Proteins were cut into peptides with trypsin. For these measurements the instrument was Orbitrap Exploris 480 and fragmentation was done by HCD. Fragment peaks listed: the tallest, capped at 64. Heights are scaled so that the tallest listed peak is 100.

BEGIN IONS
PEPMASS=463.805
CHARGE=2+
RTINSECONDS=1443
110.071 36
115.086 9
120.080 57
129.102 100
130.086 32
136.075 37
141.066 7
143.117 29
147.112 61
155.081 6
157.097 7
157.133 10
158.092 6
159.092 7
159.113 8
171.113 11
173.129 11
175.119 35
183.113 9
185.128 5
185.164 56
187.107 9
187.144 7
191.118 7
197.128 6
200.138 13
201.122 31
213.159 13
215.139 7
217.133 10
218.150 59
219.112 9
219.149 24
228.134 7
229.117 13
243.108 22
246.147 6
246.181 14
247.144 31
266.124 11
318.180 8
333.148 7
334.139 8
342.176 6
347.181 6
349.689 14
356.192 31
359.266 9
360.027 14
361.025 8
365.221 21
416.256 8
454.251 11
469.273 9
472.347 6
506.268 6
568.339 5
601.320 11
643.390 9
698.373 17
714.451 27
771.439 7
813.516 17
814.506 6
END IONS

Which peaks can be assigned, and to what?
mz,ion
147.112,y1
246.181,y2
359.266,y3
472.347,y4
714.451,y6
813.516,y7
213.159,b2
568.339,b5
129.102,y1-H2O
130.086,y1-NH3
185.164,a2
342.176,int(VNQ)
356.192,int(NQL)
469.273,int(NQLI)

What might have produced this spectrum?
IVNQLIVK [very high]

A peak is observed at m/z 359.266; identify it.
m/z 359.266 is assigned as y3, that is, the last 3 residues (IVK), charge 1+.

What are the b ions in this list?
b2 and b5.